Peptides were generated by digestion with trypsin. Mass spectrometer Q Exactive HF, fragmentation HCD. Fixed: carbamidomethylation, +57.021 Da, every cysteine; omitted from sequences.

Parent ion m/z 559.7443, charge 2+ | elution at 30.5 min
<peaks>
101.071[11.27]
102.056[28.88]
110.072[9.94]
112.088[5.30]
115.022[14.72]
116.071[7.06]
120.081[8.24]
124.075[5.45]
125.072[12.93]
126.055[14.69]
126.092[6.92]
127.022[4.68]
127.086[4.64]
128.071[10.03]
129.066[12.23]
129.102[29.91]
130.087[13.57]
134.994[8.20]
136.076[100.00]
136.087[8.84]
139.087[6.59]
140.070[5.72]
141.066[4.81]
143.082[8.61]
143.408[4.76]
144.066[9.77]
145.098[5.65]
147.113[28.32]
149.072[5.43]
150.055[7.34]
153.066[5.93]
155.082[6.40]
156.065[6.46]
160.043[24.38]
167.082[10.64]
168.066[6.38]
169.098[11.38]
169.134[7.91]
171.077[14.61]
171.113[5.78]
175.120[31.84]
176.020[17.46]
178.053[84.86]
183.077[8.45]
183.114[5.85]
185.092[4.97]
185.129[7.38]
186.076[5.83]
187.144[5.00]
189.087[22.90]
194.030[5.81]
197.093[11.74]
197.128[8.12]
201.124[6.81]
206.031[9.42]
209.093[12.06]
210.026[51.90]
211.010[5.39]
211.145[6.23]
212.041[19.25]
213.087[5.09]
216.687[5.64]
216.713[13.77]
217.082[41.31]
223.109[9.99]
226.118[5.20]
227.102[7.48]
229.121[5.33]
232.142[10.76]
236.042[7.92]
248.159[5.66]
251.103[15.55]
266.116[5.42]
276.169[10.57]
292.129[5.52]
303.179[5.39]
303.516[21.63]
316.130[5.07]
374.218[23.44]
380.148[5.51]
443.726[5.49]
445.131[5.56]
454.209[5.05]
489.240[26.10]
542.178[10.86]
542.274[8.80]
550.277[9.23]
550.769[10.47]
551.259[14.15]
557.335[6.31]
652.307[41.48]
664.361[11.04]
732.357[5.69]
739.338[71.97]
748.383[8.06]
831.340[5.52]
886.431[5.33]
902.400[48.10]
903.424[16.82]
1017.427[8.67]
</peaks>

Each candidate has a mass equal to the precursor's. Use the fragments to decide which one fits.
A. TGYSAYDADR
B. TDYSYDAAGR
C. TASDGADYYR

Selected: B, TDYSYDAAGR.

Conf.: almost certain
Identified fragments: y1 +R at 175.120, y2 +G at 232.142, y3 +A at 303.179, y4 +A at 374.218, y5 +D at 489.240, y6 +Y at 652.307, y7 +S at 739.338, y8 +Y at 902.400, y9 +D at 1017.427, b2 +TD at 217.082, b3 +Y at 380.148, a2 at 189.087, imm. R-NH3 at 112.088, imm. Y at 136.076